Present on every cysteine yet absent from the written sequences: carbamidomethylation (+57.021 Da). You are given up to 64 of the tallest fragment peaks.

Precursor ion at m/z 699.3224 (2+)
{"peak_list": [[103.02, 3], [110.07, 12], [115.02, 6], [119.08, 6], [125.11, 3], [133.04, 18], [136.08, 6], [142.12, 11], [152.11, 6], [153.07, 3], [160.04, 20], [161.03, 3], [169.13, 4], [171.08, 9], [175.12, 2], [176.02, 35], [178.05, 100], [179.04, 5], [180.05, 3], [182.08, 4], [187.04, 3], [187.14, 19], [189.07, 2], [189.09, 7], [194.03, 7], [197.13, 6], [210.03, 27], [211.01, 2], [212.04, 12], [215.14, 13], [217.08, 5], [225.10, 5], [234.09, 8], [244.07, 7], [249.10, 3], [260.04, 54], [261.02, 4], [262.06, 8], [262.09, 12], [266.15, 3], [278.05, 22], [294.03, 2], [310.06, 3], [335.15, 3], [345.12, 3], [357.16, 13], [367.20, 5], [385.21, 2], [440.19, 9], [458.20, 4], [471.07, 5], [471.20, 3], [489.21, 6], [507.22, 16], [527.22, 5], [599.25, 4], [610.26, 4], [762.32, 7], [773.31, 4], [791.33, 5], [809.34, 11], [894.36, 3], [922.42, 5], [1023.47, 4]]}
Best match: LTCTLSSQHSTY
Certainty: 99%
Other candidates: nothing close
PTMs: only the fixed ones | Molecular formula: C58H92N16O22S | Calculated mass: 1396.6293 Da | Error: +0.7 ppm | Intensity explained: 24% | Cleavages seen: 6 of 11 | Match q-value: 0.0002 | Protein match: Immunoglobulin lambda variable 3 (Iglv3, A0A0B4J1K5) | Protein positions: 39-50 | Protein's organism: Mus musculus | Specificity: one end was not made by the enzyme
Explained peaks: [(110.07, "imm. H"), (133.04, "imm. C(cam)"), (136.08, "imm. Y"), (182.08, "y1"), (187.14, "a2"), (197.13, "b2-H2O"), (215.14, "b2"), (357.16, "b3-H2O"), (440.19, "internal SSQH"), (458.20, "b4-H2O"), (489.21, "y4-H2O"), (507.22, "y4"), (791.33, "y7-H2O"), (809.34, "y7"), (922.42, "y8"), (1023.47, "y9")]

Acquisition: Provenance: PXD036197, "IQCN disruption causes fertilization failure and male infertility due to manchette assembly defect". The specimen is from Mus musculus. The study examines how loss of the IQ-motif protein IQCN causes sperm head defects and fertilization failure. Calmodulin was immunoprecipitated from testes of wild-type and Iqcn knockout mice (two per group) and co-precipitated proteins were quantified label-free by LC-MS to find calmodulin-binding proteins altered by IQCN loss. The sample: strain: C57BL/6J; material: testis; time: 8 weeks of age; extract: calmodulin immunoprecipitation eluate. Digest: trypsin. For these measurements the instrument was Q Exactive HF. Processing: isotope clusters collapsed and converted to charge 1; other peaks left as measured.